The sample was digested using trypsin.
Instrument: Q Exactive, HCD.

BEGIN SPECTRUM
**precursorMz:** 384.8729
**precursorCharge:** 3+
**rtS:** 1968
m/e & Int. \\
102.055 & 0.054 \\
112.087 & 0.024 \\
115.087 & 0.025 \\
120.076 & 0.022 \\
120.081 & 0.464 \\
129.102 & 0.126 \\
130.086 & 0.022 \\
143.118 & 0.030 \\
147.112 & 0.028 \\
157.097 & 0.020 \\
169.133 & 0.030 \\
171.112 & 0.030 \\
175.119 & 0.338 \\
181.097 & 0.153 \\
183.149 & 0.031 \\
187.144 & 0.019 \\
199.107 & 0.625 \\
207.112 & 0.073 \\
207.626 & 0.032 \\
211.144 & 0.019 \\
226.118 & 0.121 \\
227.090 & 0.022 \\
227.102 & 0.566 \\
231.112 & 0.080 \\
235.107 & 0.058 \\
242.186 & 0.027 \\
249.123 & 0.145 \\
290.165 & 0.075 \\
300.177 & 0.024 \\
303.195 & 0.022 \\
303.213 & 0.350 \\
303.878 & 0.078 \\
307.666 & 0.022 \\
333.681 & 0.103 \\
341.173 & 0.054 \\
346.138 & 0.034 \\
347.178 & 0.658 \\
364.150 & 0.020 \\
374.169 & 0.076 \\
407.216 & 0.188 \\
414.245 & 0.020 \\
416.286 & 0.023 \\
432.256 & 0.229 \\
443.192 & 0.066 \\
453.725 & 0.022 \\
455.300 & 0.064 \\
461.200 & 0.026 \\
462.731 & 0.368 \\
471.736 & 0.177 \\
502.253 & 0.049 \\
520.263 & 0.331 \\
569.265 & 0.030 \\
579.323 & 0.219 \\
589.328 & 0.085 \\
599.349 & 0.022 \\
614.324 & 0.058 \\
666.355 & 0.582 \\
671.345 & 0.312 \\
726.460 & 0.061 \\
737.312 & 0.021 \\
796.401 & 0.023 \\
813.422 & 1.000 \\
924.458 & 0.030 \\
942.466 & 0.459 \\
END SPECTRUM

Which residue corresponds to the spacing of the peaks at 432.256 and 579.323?
They sit 147.067 apart, and that matches phenylalanine (F) (residue mass 147.068).

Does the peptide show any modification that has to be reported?
No.

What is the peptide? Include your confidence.
LPEFSFEKR, 99%

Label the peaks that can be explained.
102.055 E immonium; 112.087 R-NH3 immonium; 120.081 F immonium; 175.119 y1; 183.149 a2; 199.107 internal PE-CO; 207.112 internal FS-CO; 207.626 y3-H2O^2; 211.144 b2; 227.102 internal PE; 235.107 internal FS; 290.165 y4^2; 303.213 y2; 333.681 y5^2; 346.138 internal EFS-H2O; 347.178 y8^3; 364.150 internal EFS; 374.169 internal PEF; 407.216 y6^2; 414.245 y3-H2O; 432.256 y3; 461.200 internal PEFS; 462.731 y7-H2O^2; 471.736 y7^2; 520.263 y8^2; 579.323 y4; 666.355 y5; 737.312 internal PEFSFE; 796.401 y6-NH3; 813.422 y6; 924.458 y7-H2O; 942.466 y7